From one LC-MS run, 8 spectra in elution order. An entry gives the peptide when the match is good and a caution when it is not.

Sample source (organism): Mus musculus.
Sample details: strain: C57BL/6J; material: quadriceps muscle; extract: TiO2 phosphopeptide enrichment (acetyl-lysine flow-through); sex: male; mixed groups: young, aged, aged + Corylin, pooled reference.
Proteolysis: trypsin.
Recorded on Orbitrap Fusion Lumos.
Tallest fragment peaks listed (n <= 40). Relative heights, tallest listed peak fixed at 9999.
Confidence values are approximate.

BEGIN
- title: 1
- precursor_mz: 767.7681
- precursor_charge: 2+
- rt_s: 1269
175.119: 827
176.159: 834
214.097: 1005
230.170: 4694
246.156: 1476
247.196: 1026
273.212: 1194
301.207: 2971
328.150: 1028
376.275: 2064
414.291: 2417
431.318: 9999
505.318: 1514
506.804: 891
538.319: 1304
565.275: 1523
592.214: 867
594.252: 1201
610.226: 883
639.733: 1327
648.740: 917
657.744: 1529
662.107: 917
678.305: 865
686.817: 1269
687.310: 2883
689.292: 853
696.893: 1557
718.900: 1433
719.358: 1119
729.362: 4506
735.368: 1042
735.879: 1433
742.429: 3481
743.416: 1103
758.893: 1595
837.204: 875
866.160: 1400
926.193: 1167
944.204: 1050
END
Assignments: -
Best match: unassigned
Measured neutral mass: 1533.522 Da

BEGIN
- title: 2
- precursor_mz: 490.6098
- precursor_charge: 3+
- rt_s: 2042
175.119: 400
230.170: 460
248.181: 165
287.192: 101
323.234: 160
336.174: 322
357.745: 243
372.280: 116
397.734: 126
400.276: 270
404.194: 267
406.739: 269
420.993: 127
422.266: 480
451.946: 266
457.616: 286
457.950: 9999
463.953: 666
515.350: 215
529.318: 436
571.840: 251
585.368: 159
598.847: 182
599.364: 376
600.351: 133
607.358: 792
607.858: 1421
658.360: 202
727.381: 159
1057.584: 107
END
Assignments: 175.119 -> y1, 323.234 -> y3²⁺, 287.192 -> b1, 400.276 -> b2, 529.318 -> b3, 658.360 -> b4, 515.350 -> y2-NH3, 357.745 -> y4-H3PO4²⁺, 422.266 -> y5-H3PO4²⁺, 727.381 -> b5-H3PO4, 599.364 -> b7-H3PO4²⁺, 372.280 -> a2, 457.950 -> precursor-H3PO4³⁺, 230.170 -> intact tag
Best match: [+229.1629]-GIEES[+79.9663]LK[+229.1629]R
Probability correct: 90%
Modified residues: a TMT 6/10/11-plex tag on the N-terminus, phosphorylation on S5 and a TMT 6/10/11-plex tag on K7; Share of listed intensity explained: 71%; Organism: Mus musculus; Measured neutral mass: 1468.808 Da

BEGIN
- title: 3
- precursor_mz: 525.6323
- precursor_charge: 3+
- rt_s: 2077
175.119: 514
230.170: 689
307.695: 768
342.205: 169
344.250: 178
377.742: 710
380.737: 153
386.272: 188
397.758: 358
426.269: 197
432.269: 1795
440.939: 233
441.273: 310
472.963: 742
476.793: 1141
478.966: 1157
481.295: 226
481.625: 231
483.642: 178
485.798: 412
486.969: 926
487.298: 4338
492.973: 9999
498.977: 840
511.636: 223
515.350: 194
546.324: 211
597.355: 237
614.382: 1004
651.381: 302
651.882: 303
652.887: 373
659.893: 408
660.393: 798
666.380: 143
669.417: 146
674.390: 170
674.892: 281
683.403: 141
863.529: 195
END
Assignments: 175.119 -> y1, 397.758 -> y4²⁺, 386.272 -> b1, 614.382 -> b3, 307.695 -> b3²⁺, 515.350 -> y2-NH3, 863.529 -> y5-H3PO4, 432.269 -> y5-H3PO4²⁺, 546.324 -> y7-H3PO4²⁺, 597.355 -> b3-NH3, 683.403 -> b4-H3PO4, 342.205 -> b4-H3PO4²⁺, 492.973 -> precursor-H3PO4³⁺, 230.170 -> intact tag
Best match: [+229.1629]-RIDS[+79.9663]YVK[+229.1629]R
Probability correct: 65%
Measured neutral mass: 1573.875 Da

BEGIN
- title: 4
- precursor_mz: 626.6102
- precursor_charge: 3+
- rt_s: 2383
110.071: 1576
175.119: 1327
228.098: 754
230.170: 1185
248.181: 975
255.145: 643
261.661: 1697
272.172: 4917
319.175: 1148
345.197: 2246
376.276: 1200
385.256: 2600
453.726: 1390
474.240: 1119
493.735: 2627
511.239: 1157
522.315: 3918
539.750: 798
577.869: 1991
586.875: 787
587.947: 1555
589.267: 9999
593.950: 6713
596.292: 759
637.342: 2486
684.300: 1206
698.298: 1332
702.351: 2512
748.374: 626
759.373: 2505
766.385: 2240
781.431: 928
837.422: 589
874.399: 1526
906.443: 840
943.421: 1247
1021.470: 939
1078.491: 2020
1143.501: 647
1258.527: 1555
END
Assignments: -
Best match: no confident match
Measured neutral mass: 1876.809 Da

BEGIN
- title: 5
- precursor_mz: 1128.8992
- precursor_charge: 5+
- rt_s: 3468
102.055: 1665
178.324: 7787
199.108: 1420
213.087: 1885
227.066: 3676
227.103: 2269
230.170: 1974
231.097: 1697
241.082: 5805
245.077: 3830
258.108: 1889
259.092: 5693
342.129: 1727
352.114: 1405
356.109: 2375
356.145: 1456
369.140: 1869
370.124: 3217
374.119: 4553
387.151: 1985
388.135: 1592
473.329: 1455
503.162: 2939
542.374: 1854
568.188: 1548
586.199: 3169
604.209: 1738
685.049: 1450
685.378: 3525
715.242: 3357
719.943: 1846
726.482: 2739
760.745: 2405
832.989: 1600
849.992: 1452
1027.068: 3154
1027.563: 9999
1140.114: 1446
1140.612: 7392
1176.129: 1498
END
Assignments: -
Best match: no peptide assigned
Measured neutral mass: 5639.460 Da

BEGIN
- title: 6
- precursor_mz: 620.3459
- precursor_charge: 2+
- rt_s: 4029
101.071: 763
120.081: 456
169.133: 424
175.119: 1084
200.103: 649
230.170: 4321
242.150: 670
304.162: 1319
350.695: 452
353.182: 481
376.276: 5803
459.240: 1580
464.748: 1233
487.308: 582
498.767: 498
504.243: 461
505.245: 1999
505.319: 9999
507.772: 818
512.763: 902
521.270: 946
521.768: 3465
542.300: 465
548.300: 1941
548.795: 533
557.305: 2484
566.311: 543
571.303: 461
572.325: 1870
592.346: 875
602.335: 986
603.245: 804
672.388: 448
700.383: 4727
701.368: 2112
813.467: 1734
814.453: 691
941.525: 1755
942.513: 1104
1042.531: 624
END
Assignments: -
Best match: none found
Measured neutral mass: 1238.677 Da

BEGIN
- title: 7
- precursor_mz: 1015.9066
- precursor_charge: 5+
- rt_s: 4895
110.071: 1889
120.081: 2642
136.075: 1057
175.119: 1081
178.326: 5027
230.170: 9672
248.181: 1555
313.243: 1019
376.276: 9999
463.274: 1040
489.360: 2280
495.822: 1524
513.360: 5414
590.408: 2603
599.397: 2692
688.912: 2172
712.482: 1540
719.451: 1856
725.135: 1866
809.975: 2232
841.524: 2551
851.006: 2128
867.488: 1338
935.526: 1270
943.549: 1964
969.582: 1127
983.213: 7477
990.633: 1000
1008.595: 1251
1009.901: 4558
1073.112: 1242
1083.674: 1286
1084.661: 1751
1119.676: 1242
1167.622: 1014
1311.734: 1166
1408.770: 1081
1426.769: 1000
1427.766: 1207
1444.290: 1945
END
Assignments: -
Best match: none found
Measured neutral mass: 5074.497 Da

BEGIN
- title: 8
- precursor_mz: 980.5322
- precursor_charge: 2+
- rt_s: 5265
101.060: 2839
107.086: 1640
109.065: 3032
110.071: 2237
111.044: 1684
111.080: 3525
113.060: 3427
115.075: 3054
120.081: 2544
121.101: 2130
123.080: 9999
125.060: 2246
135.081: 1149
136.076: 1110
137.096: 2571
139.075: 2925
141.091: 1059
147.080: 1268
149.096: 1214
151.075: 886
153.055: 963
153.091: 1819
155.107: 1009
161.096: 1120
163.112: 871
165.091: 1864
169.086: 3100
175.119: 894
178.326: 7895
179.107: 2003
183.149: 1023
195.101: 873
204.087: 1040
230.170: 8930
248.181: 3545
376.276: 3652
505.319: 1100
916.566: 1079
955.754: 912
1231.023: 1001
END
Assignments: -
Best match: no confident match
Measured neutral mass: 1959.050 Da